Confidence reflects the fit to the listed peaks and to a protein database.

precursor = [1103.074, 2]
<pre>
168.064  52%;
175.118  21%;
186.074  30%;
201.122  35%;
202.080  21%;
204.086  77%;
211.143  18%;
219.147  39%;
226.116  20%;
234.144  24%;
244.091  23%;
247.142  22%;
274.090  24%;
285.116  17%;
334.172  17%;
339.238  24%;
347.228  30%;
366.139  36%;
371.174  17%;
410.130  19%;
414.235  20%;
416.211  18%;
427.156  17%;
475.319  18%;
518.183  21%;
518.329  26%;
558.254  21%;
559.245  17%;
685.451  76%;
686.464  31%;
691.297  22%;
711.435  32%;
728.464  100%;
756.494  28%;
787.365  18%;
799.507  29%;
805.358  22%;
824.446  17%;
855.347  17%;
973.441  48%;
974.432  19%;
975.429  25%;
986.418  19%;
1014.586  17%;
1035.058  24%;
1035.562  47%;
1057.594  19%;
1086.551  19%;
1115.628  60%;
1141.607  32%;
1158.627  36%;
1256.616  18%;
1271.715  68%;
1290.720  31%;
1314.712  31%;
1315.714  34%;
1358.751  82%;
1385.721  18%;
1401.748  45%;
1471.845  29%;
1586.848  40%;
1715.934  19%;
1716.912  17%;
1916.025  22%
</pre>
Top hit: VFSNGADLSGVTEEAPLK[+43.0058]LSK
Match probability: 85%
Formula: C96H157N25O34 | Calculated mass: 2204.1325 Da | Bonds covered: 12 of 20 | Observed mass: 2204.133 Da | Order not shown by the fragments: V1-F2, N4-D7, G10-V11, P16-L17, S20-K21
Annotation: 728.46 [y6]; 1401.75 [y13]; 219.15 [a2]; 1158.63 [y10]; 1315.71 [y12 13C]; 711.44 [y6-NH3]; 1141.61 [y10-NH3]; 1314.71 [y12]; 347.23 [y3]; 799.51 [y7]; 518.33 [y4]; 234.14 [y2]; 244.09 [GAD internal]; 247.14 [b2]; 691.30 [b7]; 558.25 [b6-H2O]; 1057.59 [y9]; 787.37 [b8-NH3]; 559.25 [b6-NH3]; 334.17 [b3]

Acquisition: Species of origin: Homo sapiens. The sample: material: saliva. Proteolysis: trypsin. The fragmentation method was HCD, and the measurements were made on Q Exactive.